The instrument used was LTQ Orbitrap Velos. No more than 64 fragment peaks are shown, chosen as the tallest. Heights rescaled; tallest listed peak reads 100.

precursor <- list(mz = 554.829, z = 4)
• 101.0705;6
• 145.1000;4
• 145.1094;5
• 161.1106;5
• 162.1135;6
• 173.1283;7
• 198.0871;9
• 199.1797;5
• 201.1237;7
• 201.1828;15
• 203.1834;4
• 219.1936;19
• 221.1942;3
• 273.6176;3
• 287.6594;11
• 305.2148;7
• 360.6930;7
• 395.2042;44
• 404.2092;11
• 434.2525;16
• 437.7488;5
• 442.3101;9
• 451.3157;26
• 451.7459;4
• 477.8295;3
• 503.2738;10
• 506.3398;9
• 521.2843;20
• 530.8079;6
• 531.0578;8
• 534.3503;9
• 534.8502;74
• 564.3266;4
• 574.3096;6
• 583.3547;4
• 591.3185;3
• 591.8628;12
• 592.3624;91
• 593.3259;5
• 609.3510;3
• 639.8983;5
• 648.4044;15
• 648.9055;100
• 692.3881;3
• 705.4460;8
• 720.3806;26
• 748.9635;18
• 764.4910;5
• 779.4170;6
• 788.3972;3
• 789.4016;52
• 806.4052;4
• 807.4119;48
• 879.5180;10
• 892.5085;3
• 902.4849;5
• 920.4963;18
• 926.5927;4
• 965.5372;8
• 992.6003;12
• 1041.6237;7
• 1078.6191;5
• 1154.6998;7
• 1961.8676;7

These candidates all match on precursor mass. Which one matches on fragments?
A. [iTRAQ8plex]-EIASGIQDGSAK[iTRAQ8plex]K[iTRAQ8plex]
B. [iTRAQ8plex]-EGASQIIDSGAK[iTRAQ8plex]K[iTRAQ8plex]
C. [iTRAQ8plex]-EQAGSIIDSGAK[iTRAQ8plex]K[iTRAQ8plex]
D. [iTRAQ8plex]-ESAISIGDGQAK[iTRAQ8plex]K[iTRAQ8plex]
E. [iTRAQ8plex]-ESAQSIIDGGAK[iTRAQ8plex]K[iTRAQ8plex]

It's E: [iTRAQ8plex]-ESAQSIIDGGAK[iTRAQ8plex]K[iTRAQ8plex]. Matched b and y ions by option: 4 for A, 5 for B, 5 for C, 5 for D and 14 for E.

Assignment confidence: firm
Matched peaks: 101.0705 [Imm-Q], 173.1283 [SI-CO internal], 201.1237 [SI internal], 305.2148 [whole tag], 434.2525 [b1], 442.3101 [y2(2+)], 451.3157 [y1], 477.8295 [y3(2+)], 503.2738 [b2-H2O], 506.3398 [y4(2+)], 521.2843 [b2], 534.8502 [y5(2+)], 564.3266 [a3], 574.3096 [b3-H2O], 583.3547 [y6-H2O(2+)], 592.3624 [y6(2+)], 639.8983 [y7-H2O(2+)], 648.9055 [y7(2+)], 692.3881 [a4], 705.4460 [y8(2+)], 720.3806 [b4], 748.9635 [y9(2+)], 779.4170 [a5], 789.4016 [b5-H2O], 807.4119 [b5], 892.5085 [a6], 902.4849 [b6-H2O], 920.4963 [b6]